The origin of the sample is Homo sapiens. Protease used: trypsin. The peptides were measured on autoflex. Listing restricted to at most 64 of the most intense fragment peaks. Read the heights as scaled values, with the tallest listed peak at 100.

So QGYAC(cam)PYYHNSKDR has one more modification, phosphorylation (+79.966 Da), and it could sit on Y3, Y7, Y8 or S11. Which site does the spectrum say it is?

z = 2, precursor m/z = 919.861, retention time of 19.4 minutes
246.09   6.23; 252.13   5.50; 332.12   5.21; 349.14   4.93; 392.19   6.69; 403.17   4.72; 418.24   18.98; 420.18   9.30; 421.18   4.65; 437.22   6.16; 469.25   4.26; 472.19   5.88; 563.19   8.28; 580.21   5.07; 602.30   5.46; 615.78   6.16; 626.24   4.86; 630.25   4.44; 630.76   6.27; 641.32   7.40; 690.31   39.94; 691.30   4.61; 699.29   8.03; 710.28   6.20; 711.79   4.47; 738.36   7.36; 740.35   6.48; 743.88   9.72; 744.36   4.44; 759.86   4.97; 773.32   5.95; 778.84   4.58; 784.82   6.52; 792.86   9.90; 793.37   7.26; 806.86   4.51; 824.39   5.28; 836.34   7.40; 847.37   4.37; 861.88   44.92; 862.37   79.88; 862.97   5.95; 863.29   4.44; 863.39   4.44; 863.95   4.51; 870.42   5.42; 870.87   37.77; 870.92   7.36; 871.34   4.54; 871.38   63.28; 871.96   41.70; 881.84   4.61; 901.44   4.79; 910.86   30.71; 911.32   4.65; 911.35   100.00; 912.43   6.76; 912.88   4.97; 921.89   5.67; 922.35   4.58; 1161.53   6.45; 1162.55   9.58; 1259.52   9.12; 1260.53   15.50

y5 at 699.29 and y6 at 836.34: consistent with S11, not with Y8. Agreement with y5 at 699.29 and y6 at 836.34 is found for S11 but not for Y7. Compatible with b4 at 420.18, y5 at 699.29 and y9 at 1259.52: S11. Not compatible: Y3. The position is S11, as in QGYAC(cam)PYYHNS(ph)KDR.

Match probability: 0.99
Ions assigned:
ion	m/z
b3-NH3	332.12
b3	349.14
a4	392.19
b4-NH3	403.17
y3	418.24
b4	420.18
b5-NH3	563.19
b5	580.21
y5	699.29
y10++	710.28
y6-H3PO4	738.36
y13-H3PO4++	806.86
y6	836.34
precursor-H3PO4++	870.87
precursor-H3PO4++ isotope	871.38
y7-H3PO4	901.44
precursor-H2O++	910.86
precursor-NH3++	911.35
y9-H3PO4	1161.53
y9	1259.52